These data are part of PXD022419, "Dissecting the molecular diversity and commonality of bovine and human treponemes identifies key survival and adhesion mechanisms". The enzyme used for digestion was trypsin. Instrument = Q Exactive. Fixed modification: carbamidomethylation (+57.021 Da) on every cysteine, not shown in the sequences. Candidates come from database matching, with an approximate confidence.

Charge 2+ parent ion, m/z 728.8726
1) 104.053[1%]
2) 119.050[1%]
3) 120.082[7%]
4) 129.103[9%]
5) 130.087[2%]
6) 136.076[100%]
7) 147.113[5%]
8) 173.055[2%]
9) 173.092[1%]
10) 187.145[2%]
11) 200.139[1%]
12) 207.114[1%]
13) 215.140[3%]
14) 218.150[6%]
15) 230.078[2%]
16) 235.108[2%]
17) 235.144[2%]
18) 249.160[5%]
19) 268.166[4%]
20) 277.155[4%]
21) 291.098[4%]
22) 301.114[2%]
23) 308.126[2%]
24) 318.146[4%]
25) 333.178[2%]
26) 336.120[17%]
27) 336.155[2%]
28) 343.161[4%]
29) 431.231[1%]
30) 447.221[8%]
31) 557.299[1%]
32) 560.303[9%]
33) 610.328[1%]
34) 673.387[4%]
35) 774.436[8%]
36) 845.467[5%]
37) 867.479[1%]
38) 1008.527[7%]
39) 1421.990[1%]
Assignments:
129.103 y1-H2O
130.087 y1-NH3
136.076 immonium Y
147.113 y1
173.055 b2
173.092 int AT
187.145 int TI-CO
200.139 y2-H2O
207.114 int YA-CO
215.140 int TI
218.150 y2
230.078 int ND
235.108 int YA
249.160 int YL-CO
277.155 int YL
301.114 int NDA
308.126 a3
318.146 int YAT-H2O
333.178 y3
336.120 b3
336.155 int YAT
343.161 int LND
447.221 y4
560.303 y5
673.387 y6
774.436 y7
845.467 y8
1008.527 y9
Suggested sequence: DGYLYATILNDAK
Conf.: confident
Molecular formula: C66H101N15O22 | Mass error: +4.2 ppm | Protein: D-galactose/methyl-galactoside binding periplasmic protein MglB (mglB, A0A0B7GP39) | Residues: 273-285 | Precursor neutral mass: 1455.731 Da